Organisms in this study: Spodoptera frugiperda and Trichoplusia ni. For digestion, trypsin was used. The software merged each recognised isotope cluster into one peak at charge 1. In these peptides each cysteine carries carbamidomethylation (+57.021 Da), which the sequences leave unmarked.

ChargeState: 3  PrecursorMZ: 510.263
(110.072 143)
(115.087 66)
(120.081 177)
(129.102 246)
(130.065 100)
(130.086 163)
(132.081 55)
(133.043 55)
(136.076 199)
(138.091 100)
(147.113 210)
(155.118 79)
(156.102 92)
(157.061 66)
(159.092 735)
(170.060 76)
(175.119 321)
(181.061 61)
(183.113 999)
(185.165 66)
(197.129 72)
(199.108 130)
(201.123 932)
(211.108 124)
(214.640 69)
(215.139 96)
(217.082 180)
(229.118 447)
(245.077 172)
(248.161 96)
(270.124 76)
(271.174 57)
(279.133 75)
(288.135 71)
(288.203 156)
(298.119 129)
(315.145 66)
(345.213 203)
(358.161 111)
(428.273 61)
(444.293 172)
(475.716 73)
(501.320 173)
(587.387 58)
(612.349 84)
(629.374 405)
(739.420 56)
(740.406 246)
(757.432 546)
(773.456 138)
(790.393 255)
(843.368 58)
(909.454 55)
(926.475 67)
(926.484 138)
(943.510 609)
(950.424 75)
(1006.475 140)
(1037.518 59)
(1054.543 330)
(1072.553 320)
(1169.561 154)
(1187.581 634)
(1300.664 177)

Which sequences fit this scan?
EVLDEWQQRPTK
Confidence: near certain

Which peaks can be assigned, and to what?
129.102 y1-H2O+; 130.086 y1-NH3+; 147.113 y1+; 159.092 immonium W; 199.108 int. PT; 201.123 a2+; 211.108 b2-H2O+; 217.082 int. DE-CO; 229.118 b2+; 245.077 int. DE; 248.161 y2+; 315.145 int. WQ; 345.213 y3+; 358.161 int. LDE; 612.349 y5-NH3+; 629.374 y5+; 739.420 y6-H2O+; 740.406 y6-NH3+; 757.432 y6+; 926.484 y7-NH3+; 943.510 y7+; 1054.543 y8-H2O+; 1072.553 y8+; 1169.561 y9-H2O+; 1187.581 y9+; 1300.664 y10+

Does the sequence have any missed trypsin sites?
No, none.

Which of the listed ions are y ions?
y1, y2, y3, y5, y6, y7, y8, y9 and y10.

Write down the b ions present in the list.
b2.

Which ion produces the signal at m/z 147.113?
m/z 147.113, ion y1+, the last residue (K), charge 1+.